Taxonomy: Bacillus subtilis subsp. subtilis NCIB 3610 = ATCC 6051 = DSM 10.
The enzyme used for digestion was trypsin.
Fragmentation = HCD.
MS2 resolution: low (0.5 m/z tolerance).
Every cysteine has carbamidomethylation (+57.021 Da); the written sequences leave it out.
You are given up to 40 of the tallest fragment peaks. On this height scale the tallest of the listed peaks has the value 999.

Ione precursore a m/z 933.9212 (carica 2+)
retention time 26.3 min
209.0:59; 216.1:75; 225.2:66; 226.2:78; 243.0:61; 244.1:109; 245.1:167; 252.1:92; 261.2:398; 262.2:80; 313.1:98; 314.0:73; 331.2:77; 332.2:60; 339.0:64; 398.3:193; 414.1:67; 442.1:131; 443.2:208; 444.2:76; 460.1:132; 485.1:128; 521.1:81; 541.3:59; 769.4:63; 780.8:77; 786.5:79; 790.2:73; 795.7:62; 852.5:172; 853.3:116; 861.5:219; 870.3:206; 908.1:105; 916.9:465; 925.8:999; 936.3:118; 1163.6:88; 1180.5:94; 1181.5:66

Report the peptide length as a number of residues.
Residue count: 15.

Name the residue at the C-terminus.
Lysine, K.

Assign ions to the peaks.
261.2 = y2, 398.3 = y3, 485.1 = y4, 870.3 = y14 2+, 216.1 = b2, 331.2 = b3, 460.1 = b4, 243.0 = y2-H2O, 244.1 = y2-NH3, 313.1 = b3-H2O, 442.1 = b4-H2O, 443.2 = b4-NH3, 541.3 = b5-H2O, 925.8 = p-NH3 2+, 444.2 = b4-NH3 M+1

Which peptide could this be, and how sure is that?
QSDEVEEDRFFSHNK
Reliability: very high

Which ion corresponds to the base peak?
Ion p-NH3 2+ is the peak at m/z 925.8: the whole peptide after loss of ammonia.

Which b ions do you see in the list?
b2, b3 and b4.

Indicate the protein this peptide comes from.
Alkaline phosphatase D (phoD, P42251), residues 554 to 568.

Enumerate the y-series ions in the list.
y2, y3, y4 and y14.